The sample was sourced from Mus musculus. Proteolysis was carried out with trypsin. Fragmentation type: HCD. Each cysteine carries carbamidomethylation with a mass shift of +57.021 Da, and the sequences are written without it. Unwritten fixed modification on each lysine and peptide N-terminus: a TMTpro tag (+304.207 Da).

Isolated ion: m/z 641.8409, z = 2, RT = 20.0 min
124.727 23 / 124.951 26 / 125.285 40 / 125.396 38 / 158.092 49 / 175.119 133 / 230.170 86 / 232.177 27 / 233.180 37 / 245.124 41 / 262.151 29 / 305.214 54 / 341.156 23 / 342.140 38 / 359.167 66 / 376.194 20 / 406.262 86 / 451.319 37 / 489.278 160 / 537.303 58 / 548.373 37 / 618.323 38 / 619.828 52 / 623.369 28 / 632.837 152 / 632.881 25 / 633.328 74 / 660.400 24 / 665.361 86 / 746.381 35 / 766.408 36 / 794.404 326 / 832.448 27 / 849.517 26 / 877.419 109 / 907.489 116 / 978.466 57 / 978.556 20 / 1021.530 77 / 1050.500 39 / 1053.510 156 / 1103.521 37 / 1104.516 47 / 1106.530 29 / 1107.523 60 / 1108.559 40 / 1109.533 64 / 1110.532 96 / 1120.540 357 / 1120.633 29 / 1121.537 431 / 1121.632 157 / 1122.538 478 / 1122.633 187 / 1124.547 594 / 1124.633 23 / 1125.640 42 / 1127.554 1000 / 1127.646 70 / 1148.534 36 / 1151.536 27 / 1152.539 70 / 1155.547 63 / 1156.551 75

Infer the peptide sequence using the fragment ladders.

Given a precursor m/z of 641.8409 and a charge of 2+, the neutral mass equals 1281.667 Da.

y ladder, read from the C-terminal end, beginning with water plus a proton (19.018):
y1 175.119: +156.101 = R
y2 262.151: +87.032 = S
y3 376.194: +114.043 = N
y4 489.278: +113.084 = L/I
y5 618.323: +129.045 = E
y6 746.381: +128.058 = Q
y7 877.419: +131.038 = M
Interval from the last y ion to the full peptide (MH+): 405.26 = T with the terminal +304.21

b series, reading in from the N-terminus, initial value a proton (1.007):
b1 406.262: +405.255 = T with the terminal +304.21
b2 537.303: +131.041 = M
b3 665.361: +128.058 = Q
b4 794.404: +129.043 = E
b5 907.489: +113.085 = L/I
b6 1021.530: +114.041 = N
b7 1108.559: +87.029 = S
Step from the final b ion to the whole peptide (MH+ - H2O): 156.10 = R

Sequence matched: TMQELNSR (theoretical mass 1281.667 Da). Telling L from I takes more than these masses.

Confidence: high
Labelled peaks: 158.09 = y(1)-NH3 | 175.12 = y(1) | 245.12 = y(2)-NH3 | 262.15 = y(2) | 305.21 = intact tag | 359.17 = y(3)-NH3 | 376.19 = y(3) | 406.26 = b(1) | 489.28 = y(4) | 537.30 = b(2) | 618.32 = y(5) | 632.84 = parent-H2O++ | 633.33 = parent-NH3++ | 665.36 = b(3) | 746.38 = y(6) | 766.41 = a(4) | 794.40 = b(4) | 877.42 = y(7) | 907.49 = b(5) | 1021.53 = b(6) | 1108.56 = b(7)